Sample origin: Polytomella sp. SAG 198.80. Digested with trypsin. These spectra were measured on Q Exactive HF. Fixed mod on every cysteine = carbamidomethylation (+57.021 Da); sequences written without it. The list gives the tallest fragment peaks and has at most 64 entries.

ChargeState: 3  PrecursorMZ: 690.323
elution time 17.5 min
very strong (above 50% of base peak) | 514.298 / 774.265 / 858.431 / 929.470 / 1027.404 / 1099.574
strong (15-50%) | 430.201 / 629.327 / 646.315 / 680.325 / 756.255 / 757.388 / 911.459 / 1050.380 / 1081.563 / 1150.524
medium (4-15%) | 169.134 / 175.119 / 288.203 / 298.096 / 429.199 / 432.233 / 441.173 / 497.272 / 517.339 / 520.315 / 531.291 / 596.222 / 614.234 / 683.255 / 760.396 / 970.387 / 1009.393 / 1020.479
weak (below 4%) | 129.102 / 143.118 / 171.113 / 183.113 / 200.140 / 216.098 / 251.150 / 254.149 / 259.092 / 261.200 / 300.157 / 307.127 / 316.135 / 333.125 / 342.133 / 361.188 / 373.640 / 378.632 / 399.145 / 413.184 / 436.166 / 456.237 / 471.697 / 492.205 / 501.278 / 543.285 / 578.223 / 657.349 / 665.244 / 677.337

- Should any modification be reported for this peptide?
  No reportable modification.

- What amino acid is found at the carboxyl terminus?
  R, that is, arginine.

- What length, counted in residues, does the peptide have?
  A total of 18 residues.

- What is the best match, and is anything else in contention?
  CHTNTCPVGIATQDPELR
Chance of being right: 99%

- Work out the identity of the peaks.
  143.118 int GI-CO, 171.113 int GI, 175.119 y1, 216.098 int TN, 254.149 int PVG, 288.203 y2, 298.096 b2, 378.632 b6-H2O++, 399.145 b3, 436.166 b7++, 456.237 y8-H2O++, 497.272 y4-NH3, 514.298 y4, 596.222 b5-H2O, 614.234 b5, 629.327 y5, 756.255 b6-H2O, 757.388 y6, 774.265 b6, 858.431 y7, 911.459 y8-H2O, 929.470 y8, 970.387 b8, 1009.393 b9-H2O, 1027.404 b9, 1081.563 y10-H2O, 1099.574 y10

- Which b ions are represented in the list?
  b2, b3, b5, b6, b7, b8 and b9.

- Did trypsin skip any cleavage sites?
  No missed sites.

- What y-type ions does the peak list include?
  y1, y2, y4, y5, y6, y7, y8 and y10.